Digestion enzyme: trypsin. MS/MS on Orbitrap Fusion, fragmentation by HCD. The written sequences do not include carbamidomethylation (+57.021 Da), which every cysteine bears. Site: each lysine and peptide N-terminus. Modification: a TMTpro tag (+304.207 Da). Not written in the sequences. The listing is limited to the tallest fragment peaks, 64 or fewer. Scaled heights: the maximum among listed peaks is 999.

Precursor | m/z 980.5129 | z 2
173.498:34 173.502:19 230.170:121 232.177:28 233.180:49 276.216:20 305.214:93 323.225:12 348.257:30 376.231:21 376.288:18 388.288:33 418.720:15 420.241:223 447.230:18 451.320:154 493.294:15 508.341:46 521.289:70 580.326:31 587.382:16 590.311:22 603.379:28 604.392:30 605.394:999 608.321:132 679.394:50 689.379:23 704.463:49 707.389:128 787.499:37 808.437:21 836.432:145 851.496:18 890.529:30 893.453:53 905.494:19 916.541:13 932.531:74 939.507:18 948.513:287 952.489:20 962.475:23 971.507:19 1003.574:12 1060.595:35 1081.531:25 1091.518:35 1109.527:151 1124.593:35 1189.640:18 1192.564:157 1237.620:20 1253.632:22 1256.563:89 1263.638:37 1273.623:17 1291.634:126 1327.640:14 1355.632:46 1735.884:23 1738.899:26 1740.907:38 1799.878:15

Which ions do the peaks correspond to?
- 451.32: y(1)
- 508.34: y(2)
- 605.39: y(3)
- 704.46: y(4)
- 851.50: y(5)
- 1124.59: y(8)
- 1253.63: y(9)
- 420.24: b(1)
- 521.29: b(2)
- 608.32: b(3)
- 707.39: b(4)
- 836.43: b(5)
- 893.45: b(6)
- 1109.53: b(8)
- 1256.56: b(9)
- 1355.63: b(10)
- 587.38: y(3)-18
- 787.50: y(5)-64
- 916.54: y(6)-64
- 1003.57: y(7)-64
- 1060.60: y(8)-64
- 1189.64: y(9)-64
- 590.31: b(3)-18
- 689.38: b(4)-18
- 962.48: b(7)-18
- 1091.52: b(8)-18
- 1192.56: b(9)-64
- 1291.63: b(10)-64
- 493.29: a(2)
- 580.33: a(3)
- 679.39: a(4)
- 808.44: a(5)
- 1081.53: a(8)
- 1327.64: a(10)
- 948.51: precursor-64^2
- 971.51: precursor-18^2
- 305.21: tag ion

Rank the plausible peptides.
DTSVEGSEM[Oxidation]VPGK, 0.99

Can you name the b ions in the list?
b1, b2, b3, b4, b5, b6, b8, b9 and b10.